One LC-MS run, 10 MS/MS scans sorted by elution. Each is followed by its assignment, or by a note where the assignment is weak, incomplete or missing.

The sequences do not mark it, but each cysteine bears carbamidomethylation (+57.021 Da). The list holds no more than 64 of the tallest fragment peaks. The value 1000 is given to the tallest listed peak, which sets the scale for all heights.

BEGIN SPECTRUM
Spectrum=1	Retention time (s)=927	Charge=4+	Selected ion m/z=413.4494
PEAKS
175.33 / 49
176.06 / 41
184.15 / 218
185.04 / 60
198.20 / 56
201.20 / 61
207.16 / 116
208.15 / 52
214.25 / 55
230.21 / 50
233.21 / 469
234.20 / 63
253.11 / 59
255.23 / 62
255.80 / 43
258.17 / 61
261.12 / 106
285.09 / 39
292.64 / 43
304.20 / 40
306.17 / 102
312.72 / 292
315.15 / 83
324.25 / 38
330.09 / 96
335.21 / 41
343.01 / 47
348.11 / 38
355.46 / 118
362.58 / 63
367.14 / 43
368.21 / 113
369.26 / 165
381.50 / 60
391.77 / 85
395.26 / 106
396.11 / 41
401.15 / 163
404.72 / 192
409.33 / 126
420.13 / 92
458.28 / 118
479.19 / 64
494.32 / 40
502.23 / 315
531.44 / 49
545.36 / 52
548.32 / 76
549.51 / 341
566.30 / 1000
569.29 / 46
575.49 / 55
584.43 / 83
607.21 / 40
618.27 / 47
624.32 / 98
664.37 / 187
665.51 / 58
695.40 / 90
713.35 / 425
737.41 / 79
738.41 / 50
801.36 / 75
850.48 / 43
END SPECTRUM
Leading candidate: RTHNDIIHN(deam)ENMR 0.98
Share of listed intensity explained: 30%; Backbone bonds with an ion: 9 of 12; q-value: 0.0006; From protein: Ezrin (Ezr, P26040)
What each peak is: {"y4": 549.51, "b5 2+": 312.72, "y5": 664.37, "b6 2+": 369.26, "y6 2+": 401.15, "p-H2O 4+": 409.33, "b3": 395.26, "y2": 306.17, "b5": 624.32, "b8 3+": 330.09, "y3": 420.13, "b6": 737.41, "y6": 801.36, "b2": 258.17, "y5 iso1": 665.51, "a2": 230.21, "b7": 850.48, "b8 2+": 494.32}

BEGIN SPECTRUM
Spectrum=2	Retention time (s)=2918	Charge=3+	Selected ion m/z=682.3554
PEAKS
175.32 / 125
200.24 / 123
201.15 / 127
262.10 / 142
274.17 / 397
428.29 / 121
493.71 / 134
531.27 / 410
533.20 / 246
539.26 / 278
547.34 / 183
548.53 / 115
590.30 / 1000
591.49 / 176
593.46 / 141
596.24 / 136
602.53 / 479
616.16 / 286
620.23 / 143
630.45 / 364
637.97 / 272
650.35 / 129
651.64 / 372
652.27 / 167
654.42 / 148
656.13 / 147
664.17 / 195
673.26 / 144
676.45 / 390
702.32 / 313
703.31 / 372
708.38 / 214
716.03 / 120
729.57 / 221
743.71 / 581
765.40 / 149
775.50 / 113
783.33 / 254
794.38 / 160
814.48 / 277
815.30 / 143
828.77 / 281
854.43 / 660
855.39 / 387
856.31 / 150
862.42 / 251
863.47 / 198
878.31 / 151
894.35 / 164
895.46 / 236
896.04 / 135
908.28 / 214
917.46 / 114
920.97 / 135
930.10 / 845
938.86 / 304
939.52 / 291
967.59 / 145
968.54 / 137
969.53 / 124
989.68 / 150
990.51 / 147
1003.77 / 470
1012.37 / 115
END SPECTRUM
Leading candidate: RAVVLDEAISQSTQFHDK via the M+1 peak 0.99
Share of listed intensity explained: 19%; Backbone bonds with an ion: 7 of 17; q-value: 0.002; From protein: Dystonin (Dst, Q91ZU6)
What each peak is: {"b8": 854.43, "b8 iso1": 855.39, "b5 or y9 2+": 539.26, "b15-H2O 2+": 814.48, "b7": 783.33, "y7": 862.42, "b7-H2O": 765.40, "b6": 654.42, "b9": 967.59, "y2": 262.10, "y10 2+": 596.24, "y3 2+ or a2": 200.24, "y6": 775.50}

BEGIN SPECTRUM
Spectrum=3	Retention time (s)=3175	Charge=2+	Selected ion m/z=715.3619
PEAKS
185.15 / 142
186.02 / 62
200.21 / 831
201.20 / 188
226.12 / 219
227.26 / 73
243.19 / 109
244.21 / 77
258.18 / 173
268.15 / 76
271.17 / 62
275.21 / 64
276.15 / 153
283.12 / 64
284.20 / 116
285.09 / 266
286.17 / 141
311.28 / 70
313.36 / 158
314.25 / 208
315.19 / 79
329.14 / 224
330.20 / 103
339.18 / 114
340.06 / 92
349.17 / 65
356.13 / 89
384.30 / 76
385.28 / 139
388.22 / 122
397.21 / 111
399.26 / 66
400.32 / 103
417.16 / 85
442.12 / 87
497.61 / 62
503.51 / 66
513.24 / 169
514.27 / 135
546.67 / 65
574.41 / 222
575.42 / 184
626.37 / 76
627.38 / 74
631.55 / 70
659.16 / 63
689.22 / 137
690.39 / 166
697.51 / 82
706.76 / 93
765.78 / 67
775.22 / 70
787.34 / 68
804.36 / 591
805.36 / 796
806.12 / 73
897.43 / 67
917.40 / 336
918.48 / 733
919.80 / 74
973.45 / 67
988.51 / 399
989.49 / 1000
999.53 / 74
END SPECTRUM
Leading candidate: GAAIEALN(deam)DGELQK 0.90; or GAAIEALNDGELQ(deam)K 0.05
Same sequence; the site is what is uncertain.
Share of listed intensity explained: 33%; Backbone bonds with an ion: 8 of 13; From protein: Hsc70-interacting protein (St13, Q99L47)
What each peak is, assuming the first: {"b3": 200.21, "y7": 804.36, "y9": 988.51, "y8": 917.40, "a4": 285.09, "y5": 574.41, "y2-NH3": 258.18, "b6": 513.24, "y6": 689.22, "y3": 388.22, "b5": 442.12, "b7": 626.37, "y7-NH3": 787.34, "y2": 275.21}

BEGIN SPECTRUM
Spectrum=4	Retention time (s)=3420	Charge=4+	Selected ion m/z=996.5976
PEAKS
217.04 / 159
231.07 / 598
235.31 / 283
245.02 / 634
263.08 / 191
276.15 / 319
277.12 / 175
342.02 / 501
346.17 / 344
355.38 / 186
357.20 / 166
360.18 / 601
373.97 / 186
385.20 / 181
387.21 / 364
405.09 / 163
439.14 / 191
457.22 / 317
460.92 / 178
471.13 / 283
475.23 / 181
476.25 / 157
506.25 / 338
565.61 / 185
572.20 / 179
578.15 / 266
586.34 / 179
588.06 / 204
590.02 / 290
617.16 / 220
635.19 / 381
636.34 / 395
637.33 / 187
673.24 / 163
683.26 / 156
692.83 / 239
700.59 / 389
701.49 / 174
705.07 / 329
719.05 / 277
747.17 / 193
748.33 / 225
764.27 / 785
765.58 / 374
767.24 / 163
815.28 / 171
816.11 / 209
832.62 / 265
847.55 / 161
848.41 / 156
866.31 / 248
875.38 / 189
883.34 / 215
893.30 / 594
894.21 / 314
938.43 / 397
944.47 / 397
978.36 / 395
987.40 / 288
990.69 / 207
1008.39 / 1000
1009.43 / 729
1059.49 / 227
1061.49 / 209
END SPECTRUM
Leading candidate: VKLDEDDEDDDEDDEDDEDDDDDDFDEEETEEK via the M+2 peak 0.99
Share of listed intensity explained: 32%; Backbone bonds with an ion: 12 of 32; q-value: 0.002; From protein: Nucleophosmin (Npm1, Q61937)
What each peak is: {"y8": 1008.39, "y6": 764.27, "y8 iso1": 1009.43, "y7": 893.30, "b8": 944.47, "y5": 635.19, "y4": 506.25, "y2": 276.15, "y7 iso1": 894.21, "b9": 1059.49, "b10 2+": 588.06, "y7-H2O": 875.38, "b7": 815.28, "b13 2+": 767.24, "y3": 405.09, "b6-NH3": 683.26}

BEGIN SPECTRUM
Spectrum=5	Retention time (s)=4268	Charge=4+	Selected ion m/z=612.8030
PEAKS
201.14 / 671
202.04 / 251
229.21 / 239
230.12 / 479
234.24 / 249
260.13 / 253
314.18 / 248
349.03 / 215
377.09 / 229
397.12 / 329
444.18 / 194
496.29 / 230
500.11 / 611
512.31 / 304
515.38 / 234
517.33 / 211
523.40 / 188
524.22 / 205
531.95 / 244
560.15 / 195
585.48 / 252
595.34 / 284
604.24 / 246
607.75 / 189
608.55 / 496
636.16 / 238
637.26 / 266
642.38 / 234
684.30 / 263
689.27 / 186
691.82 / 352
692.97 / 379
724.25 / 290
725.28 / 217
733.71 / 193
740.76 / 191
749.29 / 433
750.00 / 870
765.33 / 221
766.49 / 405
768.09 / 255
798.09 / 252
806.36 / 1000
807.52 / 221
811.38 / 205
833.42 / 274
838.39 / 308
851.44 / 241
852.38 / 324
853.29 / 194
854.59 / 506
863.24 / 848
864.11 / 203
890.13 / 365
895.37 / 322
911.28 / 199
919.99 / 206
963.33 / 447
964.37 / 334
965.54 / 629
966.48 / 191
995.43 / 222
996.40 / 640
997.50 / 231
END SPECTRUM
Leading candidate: FNNFSLNLNTN(deam)HGHILVDYSK 0.40
What each peak is: {"y14 2+ or b14 2+": 806.36, "y13 2+": 750.00, "y15 2+ or b15 2+": 863.24, "p-H2O 4+": 608.55, "y17 2+": 963.33, "y12 2+": 692.97, "y18 3+": 691.82, "y3": 397.12, "y4": 512.31, "y6": 724.25, "y2 or a2": 234.24, "y11 2+": 642.38}

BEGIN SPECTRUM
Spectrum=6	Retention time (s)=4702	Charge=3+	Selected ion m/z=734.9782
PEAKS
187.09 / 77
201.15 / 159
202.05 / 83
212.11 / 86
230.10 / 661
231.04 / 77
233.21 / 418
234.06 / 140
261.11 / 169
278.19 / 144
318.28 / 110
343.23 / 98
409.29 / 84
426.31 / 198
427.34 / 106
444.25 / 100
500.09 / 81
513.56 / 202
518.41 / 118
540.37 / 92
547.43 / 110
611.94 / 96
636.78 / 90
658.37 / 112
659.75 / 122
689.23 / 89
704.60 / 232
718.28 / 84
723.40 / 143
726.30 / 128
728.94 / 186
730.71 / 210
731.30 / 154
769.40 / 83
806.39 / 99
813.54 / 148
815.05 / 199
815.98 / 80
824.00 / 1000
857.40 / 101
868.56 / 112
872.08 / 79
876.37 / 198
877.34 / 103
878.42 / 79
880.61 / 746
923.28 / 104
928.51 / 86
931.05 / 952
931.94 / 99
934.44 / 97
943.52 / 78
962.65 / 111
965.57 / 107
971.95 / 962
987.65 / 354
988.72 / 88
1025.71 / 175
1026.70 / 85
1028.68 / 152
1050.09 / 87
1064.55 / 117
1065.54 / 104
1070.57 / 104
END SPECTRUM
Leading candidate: DNLTLWTSDMQGDGEEQNK + a sodium ion in place of a proton (+21.982 Da) (site open) 0.90
From protein: 14-3-3 protein epsilon (Ywhae, P62259)
What each peak is: {"y14 2+": 824.00, "b17 2+": 971.95, "y16 2+": 931.05, "y15 2+": 880.61, "b2": 230.10, "y17 2+": 987.65, "y13 2+": 730.71, "y9 2+": 513.56, "y2": 261.11, "b6-NH3": 726.30, "y4": 518.41, "b4": 444.25, "b3": 343.23, "y11 2+": 636.78, "b2-H2O": 212.11}

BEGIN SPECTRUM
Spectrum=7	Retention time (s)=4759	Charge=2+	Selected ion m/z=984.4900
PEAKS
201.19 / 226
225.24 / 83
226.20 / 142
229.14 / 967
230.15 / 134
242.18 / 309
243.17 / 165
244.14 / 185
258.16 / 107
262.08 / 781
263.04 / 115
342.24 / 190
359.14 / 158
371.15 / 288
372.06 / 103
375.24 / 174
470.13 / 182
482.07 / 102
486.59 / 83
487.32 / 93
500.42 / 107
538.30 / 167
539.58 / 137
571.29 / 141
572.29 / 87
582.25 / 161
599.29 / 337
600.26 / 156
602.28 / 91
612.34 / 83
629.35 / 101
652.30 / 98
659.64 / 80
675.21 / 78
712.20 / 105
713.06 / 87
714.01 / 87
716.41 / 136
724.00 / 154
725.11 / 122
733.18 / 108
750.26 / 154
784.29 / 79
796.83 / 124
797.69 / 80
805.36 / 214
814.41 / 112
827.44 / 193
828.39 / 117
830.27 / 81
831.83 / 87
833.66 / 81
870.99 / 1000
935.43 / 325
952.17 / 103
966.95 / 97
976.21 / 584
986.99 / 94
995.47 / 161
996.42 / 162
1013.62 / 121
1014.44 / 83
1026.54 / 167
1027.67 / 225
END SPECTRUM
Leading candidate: VELQELN(deam)DRFANYIDK 0.90
Share of listed intensity explained: 39%; Backbone bonds with an ion: 11 of 15; From protein: Vimentin (Vim, P20152)
What each peak is: {"b2": 229.14, "y2": 262.08, "b5": 599.29, "y15 2+": 935.43, "a2": 201.19, "b7": 827.44, "b3": 342.24, "y2-H2O": 244.14, "b4": 470.13, "y3": 375.24, "y4": 538.30, "y8": 1026.54, "b5-NH3": 582.25, "b5 iso1": 600.26, "a5 or y9 2+": 571.29, "b7 iso1": 828.39, "y5": 652.30}

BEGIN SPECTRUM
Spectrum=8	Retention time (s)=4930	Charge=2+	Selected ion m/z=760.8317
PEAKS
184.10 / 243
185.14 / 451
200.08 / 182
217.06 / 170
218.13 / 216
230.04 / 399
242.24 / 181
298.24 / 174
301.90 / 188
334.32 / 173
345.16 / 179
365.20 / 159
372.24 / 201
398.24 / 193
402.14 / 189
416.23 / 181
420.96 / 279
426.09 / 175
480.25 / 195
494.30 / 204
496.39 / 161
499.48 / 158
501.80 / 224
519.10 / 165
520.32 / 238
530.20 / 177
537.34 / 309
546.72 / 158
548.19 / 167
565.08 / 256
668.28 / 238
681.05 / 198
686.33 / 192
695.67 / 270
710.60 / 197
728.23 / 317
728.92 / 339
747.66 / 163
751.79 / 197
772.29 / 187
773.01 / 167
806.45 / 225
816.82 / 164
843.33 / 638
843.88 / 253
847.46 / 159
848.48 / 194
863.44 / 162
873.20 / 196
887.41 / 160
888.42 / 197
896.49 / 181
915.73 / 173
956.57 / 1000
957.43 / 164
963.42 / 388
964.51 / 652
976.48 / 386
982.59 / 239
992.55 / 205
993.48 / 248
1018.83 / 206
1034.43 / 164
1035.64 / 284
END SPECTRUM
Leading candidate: N(deam)NDGYIDYAEFAK 0.50; or NN(deam)DGYIDYAEFAK 0.45
Same sequence; the site is what is uncertain.
From protein: Multiple coagulation factor deficiency protein 2 homolog (Mcfd2, Q8K5B2)
What each peak is, assuming the first: {"y8": 956.57, "y7": 843.33, "b2": 230.04, "y6": 728.23, "b5 or y5": 565.08, "y2": 218.13, "y4": 494.30, "p-H2O 2+": 751.79, "b4": 402.14, "y2-H2O": 200.08, "b3": 345.16, "b5-NH3 or y5-NH3": 548.19, "y8 iso1": 957.43, "y3": 365.20}

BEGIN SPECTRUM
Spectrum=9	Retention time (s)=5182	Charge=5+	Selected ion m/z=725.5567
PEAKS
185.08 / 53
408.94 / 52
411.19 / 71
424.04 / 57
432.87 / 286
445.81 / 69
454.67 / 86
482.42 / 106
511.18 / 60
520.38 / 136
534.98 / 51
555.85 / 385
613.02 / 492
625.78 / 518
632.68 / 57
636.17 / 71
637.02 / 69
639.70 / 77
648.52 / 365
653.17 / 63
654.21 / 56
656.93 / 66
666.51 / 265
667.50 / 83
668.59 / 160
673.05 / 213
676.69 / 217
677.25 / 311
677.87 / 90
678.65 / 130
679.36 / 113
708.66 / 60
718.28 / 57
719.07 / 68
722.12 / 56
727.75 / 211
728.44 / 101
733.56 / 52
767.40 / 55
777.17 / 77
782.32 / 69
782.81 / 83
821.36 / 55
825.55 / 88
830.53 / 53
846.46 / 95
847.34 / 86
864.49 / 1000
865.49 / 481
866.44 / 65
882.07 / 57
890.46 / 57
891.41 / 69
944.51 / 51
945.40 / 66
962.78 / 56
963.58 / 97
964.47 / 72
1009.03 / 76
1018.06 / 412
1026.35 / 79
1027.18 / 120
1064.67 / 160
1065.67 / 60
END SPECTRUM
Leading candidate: HDREGLLSMANAGPNTN(deam)GSQFFITTVPTPHLDGK 0.70; or HDREGLLSMANAGPN(deam)TNGSQFFITTVPTPHLDGK 0.15; or HDREGLLSMAN(deam)AGPNTNGSQFFITTVPTPHLDGK 0.10
Same sequence; the site is what is uncertain.
From protein: Peptidyl-prolyl cis-trans isomerase D (Ppid, Q9CR16)
What each peak is, assuming the first: {"y8": 864.49, "b11 2+ or b18 3+": 613.02, "y8 iso1": 865.49, "b10 2+": 555.85, "b12 2+": 648.52, "b13 2+": 677.25, "y8 2+": 432.87, "y6": 666.51, "y10": 1064.67, "b9 2+ or b4-H2O": 520.38, "y9 2+": 482.42, "y9": 963.58, "y8-H2O": 846.46, "b8 2+": 454.67, "y6 iso1": 667.50, "b15 2+ or b22 3+": 782.81, "y9 iso1": 964.47, "b8-NH3": 891.41, "y10 iso1": 1065.67, "b19 2+": 962.78, "y7": 767.40, "b7": 821.36}

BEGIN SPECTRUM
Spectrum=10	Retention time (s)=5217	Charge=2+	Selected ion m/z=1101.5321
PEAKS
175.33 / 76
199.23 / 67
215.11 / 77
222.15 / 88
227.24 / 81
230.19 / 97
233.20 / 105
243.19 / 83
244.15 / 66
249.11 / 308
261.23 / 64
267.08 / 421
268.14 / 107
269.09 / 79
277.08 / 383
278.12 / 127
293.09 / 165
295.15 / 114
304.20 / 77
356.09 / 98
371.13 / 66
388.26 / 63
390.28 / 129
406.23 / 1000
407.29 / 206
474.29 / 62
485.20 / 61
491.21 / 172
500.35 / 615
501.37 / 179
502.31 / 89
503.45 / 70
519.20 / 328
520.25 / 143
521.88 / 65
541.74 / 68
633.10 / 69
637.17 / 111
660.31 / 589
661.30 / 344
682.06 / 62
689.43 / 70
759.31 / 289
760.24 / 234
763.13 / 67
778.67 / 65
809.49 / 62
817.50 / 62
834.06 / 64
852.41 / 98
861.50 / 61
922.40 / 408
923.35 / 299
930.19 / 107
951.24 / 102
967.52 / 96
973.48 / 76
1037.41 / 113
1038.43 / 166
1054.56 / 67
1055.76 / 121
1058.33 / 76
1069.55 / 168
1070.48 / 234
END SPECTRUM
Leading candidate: IYEIIDNSQGFYVCPVER 0.99
Share of listed intensity explained: 50%; Backbone bonds with an ion: 11 of 17; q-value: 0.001; From protein: Phosphoserine aminotransferase (Psat1, Q99K85)
What each peak is: {"b3": 406.23, "y4": 500.35, "y5": 660.31, "y7": 922.40, "b2": 277.08, "b4": 519.20, "a2": 249.11, "y7 iso1": 923.35, "y6": 759.31, "b3 iso1": 407.29, "a4": 491.21, "y8": 1069.55, "b4 iso1": 520.25, "y2": 304.20, "y1": 175.33, "b3-H2O": 388.26, "b7": 861.50}

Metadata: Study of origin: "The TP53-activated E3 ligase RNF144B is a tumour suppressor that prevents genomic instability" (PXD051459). Source species: Mus musculus. Conditions of this sample: material: oncogene-expressing (E1A, HRas G12V) mouse embryonic fibroblasts; genotype: control shRNA (Renilla); medium: DMEM with 10% FBS. Protease: trypsin. The mass spectrometer used was Orbitrap Eclipse, with HCD as the fragmentation method. The fragment scans are low resolution (about ±0.5 m/z).